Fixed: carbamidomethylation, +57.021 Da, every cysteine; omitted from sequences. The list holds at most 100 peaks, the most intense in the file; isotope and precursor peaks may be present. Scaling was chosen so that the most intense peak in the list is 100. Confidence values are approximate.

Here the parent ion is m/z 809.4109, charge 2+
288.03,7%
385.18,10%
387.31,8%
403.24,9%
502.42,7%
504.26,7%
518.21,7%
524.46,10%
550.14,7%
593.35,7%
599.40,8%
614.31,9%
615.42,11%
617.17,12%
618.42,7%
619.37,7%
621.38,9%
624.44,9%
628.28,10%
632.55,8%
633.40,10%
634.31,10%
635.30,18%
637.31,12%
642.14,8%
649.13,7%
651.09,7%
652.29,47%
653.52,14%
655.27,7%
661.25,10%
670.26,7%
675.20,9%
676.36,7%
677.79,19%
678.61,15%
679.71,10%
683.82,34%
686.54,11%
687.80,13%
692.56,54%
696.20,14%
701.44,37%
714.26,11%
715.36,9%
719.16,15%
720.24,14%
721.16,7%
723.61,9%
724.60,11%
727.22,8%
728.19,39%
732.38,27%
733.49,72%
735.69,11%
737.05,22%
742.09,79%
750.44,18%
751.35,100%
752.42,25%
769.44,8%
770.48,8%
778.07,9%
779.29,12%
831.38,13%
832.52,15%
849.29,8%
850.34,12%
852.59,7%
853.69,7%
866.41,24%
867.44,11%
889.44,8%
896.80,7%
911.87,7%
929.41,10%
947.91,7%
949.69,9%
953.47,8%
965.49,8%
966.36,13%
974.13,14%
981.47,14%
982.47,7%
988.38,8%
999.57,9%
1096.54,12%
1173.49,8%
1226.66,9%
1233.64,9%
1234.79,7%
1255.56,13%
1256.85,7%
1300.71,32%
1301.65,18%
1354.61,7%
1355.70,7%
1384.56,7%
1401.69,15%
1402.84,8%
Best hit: KQQGPIVDDDGFTVV
Assignment confidence: very high
Other candidates: -
Mods: none | Calculated mass: 1616.8046 Da | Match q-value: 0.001 | Measured neutral mass: 1616.807 Da | Specificity: one end was not made by the enzyme | Residues whose order the peaks leave open: K1-Q3, G4-I6, G11-F12
Peak annotations: 637.31: y6; 966.36: y9; 1233.64: y12; 385.18: b3; 652.29: b6; 751.35: b7; 866.41: b8; 981.47: b9; 1096.54: b10; 1300.71: b12; 1401.69: b13; 701.44: b13^2+; 504.26: y5-H2O; 634.31: b6-H2O; 635.30: b6-NH3; 733.49: b7-H2O; 1384.56: b13-NH3; 624.44: a6; 953.47: a9; 849.29: y8-H2O or b8-NH3; 982.47: b9 iso1; 1234.79: y12 iso1; 1301.65: b12 iso1; 1402.84: b13 iso1

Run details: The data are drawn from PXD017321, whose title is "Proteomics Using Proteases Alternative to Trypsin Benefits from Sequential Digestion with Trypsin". The origin of the sample is Schizosaccharomyces pombe OY26. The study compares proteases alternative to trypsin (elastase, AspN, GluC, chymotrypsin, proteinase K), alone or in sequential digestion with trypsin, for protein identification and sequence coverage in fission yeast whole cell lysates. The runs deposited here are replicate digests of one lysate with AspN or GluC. The sample: strain: oy26; material: whole cell lysate; extract: in-gel digest with GluC. The digestion used Glu-C. MS2 spectra: CID, acquired on LTQ Orbitrap Elite. Expect fragment mass errors of up to 0.5 m/z.